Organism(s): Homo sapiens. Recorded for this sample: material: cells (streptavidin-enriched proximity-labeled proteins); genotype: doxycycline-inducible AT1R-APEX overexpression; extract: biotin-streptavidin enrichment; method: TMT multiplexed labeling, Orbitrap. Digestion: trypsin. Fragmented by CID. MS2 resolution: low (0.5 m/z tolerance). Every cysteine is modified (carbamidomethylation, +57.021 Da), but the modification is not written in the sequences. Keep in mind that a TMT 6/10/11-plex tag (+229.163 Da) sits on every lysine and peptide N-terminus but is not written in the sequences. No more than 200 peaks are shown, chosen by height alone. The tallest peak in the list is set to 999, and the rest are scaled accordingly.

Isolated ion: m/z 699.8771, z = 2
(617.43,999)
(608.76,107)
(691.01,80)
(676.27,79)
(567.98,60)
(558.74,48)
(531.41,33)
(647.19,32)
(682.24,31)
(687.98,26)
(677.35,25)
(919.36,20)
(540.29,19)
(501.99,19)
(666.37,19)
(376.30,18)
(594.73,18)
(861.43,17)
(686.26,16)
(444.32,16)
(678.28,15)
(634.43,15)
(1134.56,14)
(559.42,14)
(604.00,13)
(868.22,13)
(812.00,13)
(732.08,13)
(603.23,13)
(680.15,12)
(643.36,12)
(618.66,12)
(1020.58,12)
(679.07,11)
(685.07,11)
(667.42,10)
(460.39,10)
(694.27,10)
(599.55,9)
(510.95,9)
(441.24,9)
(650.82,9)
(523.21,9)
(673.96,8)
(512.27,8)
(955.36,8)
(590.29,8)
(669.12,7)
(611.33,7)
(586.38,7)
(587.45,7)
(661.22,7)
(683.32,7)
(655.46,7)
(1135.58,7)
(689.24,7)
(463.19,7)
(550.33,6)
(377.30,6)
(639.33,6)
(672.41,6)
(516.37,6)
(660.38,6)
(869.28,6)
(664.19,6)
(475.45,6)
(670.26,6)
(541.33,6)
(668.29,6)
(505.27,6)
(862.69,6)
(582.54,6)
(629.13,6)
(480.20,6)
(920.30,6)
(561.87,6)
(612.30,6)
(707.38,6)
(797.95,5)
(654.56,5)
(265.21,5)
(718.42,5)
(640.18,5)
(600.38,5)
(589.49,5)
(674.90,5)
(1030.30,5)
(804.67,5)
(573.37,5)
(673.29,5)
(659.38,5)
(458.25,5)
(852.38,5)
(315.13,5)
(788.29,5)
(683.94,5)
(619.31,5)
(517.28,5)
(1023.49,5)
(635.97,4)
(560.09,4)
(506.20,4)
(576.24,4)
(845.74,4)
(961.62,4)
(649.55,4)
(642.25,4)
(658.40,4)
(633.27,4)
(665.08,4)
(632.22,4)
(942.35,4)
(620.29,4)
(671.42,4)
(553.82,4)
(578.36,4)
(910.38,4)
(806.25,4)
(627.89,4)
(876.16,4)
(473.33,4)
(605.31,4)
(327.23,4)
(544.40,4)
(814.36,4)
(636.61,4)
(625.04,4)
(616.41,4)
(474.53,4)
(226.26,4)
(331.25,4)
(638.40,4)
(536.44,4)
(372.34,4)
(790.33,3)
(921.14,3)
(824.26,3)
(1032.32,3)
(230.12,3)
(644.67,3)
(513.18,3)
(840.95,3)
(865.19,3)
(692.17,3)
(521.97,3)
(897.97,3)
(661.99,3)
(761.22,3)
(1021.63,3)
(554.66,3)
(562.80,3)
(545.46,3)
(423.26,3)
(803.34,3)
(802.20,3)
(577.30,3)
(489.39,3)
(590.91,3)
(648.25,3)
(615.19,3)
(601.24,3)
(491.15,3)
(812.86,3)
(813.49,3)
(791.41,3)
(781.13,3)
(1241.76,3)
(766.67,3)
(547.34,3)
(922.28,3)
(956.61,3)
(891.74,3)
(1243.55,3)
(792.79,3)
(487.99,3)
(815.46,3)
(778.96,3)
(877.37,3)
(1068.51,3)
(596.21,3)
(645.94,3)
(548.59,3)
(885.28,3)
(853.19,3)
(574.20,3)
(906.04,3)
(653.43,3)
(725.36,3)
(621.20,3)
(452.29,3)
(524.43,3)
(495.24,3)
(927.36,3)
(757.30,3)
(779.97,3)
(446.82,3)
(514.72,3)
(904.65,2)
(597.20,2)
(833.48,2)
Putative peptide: TLSYPQTNVF
Confidence in the match: 0.99
Elemental formula: C62[13C]4H100N13[15N]O19
Error: +0.2 ppm
Share of listed intensity explained: 13%
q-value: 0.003
Taxon: Homo sapiens
Precursor neutral mass: 1397.740 Da
Cleavage: one end was not made by the enzyme
Residues the ladder does not order: T1-S3, Y4-P5, T7-F10
Assignments:
ion	m/z
y5	608.76
b3	531.41
b6	919.36
b4-H2O	676.27
p-H2O(2+)	691.01
b4-H2O iso1	677.35
b6 iso1	920.30